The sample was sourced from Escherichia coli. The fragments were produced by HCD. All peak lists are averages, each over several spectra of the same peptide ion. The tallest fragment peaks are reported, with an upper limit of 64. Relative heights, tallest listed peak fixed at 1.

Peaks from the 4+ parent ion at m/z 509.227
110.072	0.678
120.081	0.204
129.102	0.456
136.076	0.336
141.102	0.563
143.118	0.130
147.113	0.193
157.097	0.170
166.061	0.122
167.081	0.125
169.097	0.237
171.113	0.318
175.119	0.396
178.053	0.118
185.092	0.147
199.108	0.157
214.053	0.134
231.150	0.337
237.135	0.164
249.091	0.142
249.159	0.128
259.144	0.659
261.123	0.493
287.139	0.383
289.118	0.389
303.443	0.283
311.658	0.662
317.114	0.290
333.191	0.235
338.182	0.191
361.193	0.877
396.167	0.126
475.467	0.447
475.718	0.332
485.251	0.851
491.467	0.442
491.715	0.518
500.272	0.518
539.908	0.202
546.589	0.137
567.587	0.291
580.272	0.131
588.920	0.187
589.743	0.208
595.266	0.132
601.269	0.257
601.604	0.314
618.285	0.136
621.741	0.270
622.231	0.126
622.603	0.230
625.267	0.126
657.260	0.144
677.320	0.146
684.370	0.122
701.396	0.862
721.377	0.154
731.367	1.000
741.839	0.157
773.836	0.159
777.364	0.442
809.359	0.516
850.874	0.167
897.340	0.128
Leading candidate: APTM(ox)AEM(ox)YRDDVHFYR
Confidence: secure
Lower-ranked matches: none
Modifications: oxidation on M4 and oxidation on M7
Theoretical neutral mass: 2032.8771 Da
Matched intensity: 41%
Bond coverage: 10 of 15
Assigned peaks: 361.193 is y5(2+); 485.251 is y3; 110.072 is immonium H; 311.658 is y4(2+); 141.102 is a2; 491.715 is y15(4+) isotope; 809.359 is y12(2+); 491.467 is y15(4+); 777.364 is y12-CH4SO(2+); 175.119 is y1; 136.076 is immonium Y; 169.097 is b2; 622.603 is y14(3+); 120.081 is immonium F; 539.908 is y12(3+); 338.182 is y2; 588.920 is y13(3+); 773.836 is y11(2+); 741.839 is y11-CH4SO(2+); 721.377 is y5; 657.260 is b11(2+)